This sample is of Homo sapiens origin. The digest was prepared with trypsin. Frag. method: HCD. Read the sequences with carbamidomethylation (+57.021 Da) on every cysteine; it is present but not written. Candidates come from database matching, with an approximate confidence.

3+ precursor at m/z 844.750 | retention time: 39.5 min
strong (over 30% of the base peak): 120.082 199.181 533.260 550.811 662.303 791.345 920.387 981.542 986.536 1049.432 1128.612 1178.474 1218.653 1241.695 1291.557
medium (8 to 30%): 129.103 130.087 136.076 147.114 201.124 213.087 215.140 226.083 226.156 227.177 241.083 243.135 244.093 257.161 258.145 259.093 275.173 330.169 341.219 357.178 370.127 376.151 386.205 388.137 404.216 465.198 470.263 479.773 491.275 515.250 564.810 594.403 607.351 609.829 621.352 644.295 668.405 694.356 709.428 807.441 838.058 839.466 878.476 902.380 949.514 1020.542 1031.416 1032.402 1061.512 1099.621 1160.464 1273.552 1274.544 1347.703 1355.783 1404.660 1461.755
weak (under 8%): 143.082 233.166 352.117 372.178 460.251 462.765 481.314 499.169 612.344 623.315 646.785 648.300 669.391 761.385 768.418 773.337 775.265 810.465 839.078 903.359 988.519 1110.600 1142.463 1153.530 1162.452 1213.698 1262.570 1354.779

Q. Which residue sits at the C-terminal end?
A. Lysine, i.e. K.

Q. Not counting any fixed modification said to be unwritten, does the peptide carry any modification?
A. Nope.

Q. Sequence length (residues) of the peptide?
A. The peptide has 23 residues.

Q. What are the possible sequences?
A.
  AAPKIIDTGGGFILEEEEEEEQK, almost certain

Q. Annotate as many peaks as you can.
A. {"120.082": "imm. F", "129.103": "y1-H2O", "130.087": "y1-NH3", "143.082": "b2", "147.114": "y1", "199.181": "internal II-CO", "215.140": "internal LE-CO", "226.156": "internal PK", "227.177": "internal II", "241.083": "internal EE-H2O", "243.135": "internal LE", "257.161": "y2-H2O", "258.145": "y2-NH3", "259.093": "internal EE", "275.173": "y2", "330.169": "internal IDT", "370.127": "internal EEE-H2O", "372.178": "internal LEE", "386.205": "y3-H2O", "388.137": "internal EEE", "404.216": "y3", "462.765": "b10^2", "481.314": "b5", "491.275": "b11^2", "515.250": "y4-H2O", "533.260": "y4", "564.810": "b12^2", "594.403": "b6", "612.344": "b13-H2O^2", "621.352": "b13^2", "644.295": "y5-H2O", "662.303": "y5", "668.405": "internal PKIIDT", "709.428": "b7", "773.337": "y6-H2O", "791.345": "y6", "839.078": "p-NH3^3", "902.380": "y7-H2O", "903.359": "y7-NH3", "920.387": "y7", "981.542": "b11", "1031.416": "y8-H2O", "1032.402": "y8-NH3", "1049.432": "y8", "1110.600": "b12-H2O", "1128.612": "b12", "1160.464": "y9-H2O", "1178.474": "y9", "1213.698": "a13", "1241.695": "b13", "1273.552": "y10-H2O", "1274.544": "y10-NH3", "1291.557": "y10", "1354.779": "b14", "1355.783": "b14 M+1"}

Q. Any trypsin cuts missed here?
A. 1, C-terminal to K4.

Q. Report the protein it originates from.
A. DNA repair protein complementing XP-A cells (XPA, P23025), residues 64 to 86.

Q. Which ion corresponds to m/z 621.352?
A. m/z 621.352 is due to b13^2, that is, the first 13 residues (AAPKIIDTGGGFI), charge 2+.

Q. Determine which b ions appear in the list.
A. b2, b5, b6, b7, b10, b11, b12, b13 and b14.